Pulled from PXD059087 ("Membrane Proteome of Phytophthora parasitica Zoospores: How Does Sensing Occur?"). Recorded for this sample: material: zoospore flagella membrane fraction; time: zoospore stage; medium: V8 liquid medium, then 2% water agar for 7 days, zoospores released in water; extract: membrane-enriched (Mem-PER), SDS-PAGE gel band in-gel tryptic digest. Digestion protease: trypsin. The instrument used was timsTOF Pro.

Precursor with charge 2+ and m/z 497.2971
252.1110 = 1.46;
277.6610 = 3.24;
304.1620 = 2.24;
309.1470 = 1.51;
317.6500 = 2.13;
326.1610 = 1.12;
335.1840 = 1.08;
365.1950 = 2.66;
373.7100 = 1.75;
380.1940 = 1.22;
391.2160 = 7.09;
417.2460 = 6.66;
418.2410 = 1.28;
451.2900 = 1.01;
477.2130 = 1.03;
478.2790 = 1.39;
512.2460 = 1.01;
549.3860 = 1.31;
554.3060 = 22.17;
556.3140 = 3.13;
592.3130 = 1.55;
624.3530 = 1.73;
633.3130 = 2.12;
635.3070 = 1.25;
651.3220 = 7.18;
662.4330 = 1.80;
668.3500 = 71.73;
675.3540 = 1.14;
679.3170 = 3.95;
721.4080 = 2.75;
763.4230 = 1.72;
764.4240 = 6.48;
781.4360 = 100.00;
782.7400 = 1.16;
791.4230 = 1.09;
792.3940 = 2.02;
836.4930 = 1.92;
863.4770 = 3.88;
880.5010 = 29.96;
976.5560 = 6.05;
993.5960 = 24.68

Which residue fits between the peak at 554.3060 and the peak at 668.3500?
Difference 114.0440, in line with asparagine (N) (residue mass 114.0429).

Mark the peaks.
- int(NH), 252.1110
- y2, 304.1620
- y5-NH3 2+, 326.1610
- int(INH), 365.1950
- int(HLE), 380.1940
- y6 2+, 391.2160
- y3, 417.2460
- int(INHL), 478.2790
- y4, 554.3060
- y5-NH3, 651.3220
- y5, 668.3500
- y6-H2O, 763.4230
- y6, 781.4360
- y7-NH3, 863.4770
- y7, 880.5010

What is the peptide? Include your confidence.
LVINHLER (0.99)

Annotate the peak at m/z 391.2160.
What appears at m/z 391.2160 is y6 2+, namely the last 6 residues (INHLER), charge 2+.